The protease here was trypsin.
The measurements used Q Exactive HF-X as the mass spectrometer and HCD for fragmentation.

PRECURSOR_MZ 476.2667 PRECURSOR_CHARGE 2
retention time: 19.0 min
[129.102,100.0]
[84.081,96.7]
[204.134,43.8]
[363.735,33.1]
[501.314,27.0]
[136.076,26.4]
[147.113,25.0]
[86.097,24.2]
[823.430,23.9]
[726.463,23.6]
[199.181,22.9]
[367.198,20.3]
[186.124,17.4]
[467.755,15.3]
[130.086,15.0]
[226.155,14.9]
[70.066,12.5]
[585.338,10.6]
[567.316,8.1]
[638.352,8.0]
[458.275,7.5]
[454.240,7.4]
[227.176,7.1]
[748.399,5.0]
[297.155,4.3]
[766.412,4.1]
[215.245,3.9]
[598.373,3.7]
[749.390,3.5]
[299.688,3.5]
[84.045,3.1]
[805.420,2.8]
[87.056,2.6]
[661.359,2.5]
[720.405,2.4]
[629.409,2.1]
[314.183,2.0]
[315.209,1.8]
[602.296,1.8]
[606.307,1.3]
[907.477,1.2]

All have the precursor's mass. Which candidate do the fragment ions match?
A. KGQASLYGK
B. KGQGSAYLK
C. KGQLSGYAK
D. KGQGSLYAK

It is A, KGQASLYGK. Matched fragment ions of the b and y series: 12 for A, 7 for B, 7 for C and 7 for D.

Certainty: 0.99
Peaks accounted for: {"Imm-Q-NH3": 84.045, "Imm-K-NH3": 84.081, "Imm-L/I": 86.097, "y1-H2O": 129.102, "y1-NH3": 130.086, "Imm-Y": 136.076, "y1": 147.113, "b2": 186.124, "y2": 204.134, "b3-NH3": 297.155, "b3": 314.183, "y3": 367.198, "b5-H2O": 454.240, "parent-NH3 2+": 467.755, "y5": 567.316, "b6": 585.338, "y6": 638.352, "a7": 720.405, "b7": 748.399, "y7-NH3": 749.390, "y7": 766.412, "b8": 805.420, "y8": 823.430}